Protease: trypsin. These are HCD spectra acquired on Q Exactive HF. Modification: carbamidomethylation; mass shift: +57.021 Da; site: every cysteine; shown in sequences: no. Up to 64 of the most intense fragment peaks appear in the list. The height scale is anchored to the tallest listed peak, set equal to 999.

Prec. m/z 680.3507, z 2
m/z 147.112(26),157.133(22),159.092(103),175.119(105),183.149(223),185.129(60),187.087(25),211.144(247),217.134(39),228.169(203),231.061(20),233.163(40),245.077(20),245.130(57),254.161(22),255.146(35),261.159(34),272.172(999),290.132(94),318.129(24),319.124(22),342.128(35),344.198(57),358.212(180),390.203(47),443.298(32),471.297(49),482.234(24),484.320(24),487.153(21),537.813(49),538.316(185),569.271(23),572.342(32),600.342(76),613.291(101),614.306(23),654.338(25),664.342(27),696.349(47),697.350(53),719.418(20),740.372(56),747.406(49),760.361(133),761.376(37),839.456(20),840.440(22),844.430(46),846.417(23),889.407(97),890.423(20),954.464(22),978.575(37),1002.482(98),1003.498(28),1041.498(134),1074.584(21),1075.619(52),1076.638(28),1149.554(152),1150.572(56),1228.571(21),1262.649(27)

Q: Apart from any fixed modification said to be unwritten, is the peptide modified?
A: Nope.

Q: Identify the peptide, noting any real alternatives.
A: PLFLEFPEDPR
P(correct): 99%

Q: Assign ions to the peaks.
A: y2 at 272.172, b2 at 211.144, a2 at 183.149, b3 at 358.212, y9 at 1149.554, y6 at 760.361, y1 at 175.119, y5 at 613.291, y8 at 1002.482, y7 at 889.407, b5 at 600.342, internal-FP at 245.130, b6 at 747.406, b4 at 471.297, internal-FLE at 390.203, internal-LF-CO at 233.163, internal-FP-CO at 217.134, y2-NH3 at 255.146, internal-PED at 342.128, internal-LF at 261.159, a5 at 572.342, a4 at 443.298, y10 at 1262.649, y2-H2O at 254.161, internal-ED at 245.077, a6 at 719.418

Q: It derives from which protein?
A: Lysosomal alpha-glucosidase (GAA, F6W5W1), residues 746 to 756.

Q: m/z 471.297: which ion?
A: The ion at m/z 471.297 is b4, corresponding to the first 4 residues (PLFL), charge 1+.

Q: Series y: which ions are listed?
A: y1, y2, y5, y6, y7, y8, y9 and y10.